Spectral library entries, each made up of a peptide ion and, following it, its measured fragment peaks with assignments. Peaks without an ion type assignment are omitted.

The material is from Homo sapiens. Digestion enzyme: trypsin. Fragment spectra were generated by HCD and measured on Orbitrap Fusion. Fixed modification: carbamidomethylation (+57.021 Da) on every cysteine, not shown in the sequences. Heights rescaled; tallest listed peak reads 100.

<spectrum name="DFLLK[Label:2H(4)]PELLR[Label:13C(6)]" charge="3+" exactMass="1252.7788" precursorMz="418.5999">
<moz>120.081 181.139 199.107 199.180 227.102 227.176 235.108 246.212 263.104 294.224 317.204 340.187 383.266 390.284 407.307 536.351 615.395 616.376 633.403 765.523 878.609</moz>
<RelativeIntensity>19 6 2 8 3 2 47 5 6 2 6 4 5 2 8 6 2 4 100 14 3</RelativeIntensity>
<ion>"imm. F" "y1" "internal-PE-CO" "internal-LL-CO" "internal-PE" "internal-LL" "a2" "internal-LK[Label:2H(4)]" "b2" "y2" "y5²⁺" "internal-PEL" "y6²⁺" "y3-NH3" "y3" "y4" "y5-H2O" "y5-NH3" "y5" "y6" "y7"</ion>
</spectrum>
Confidence: very strong, 99%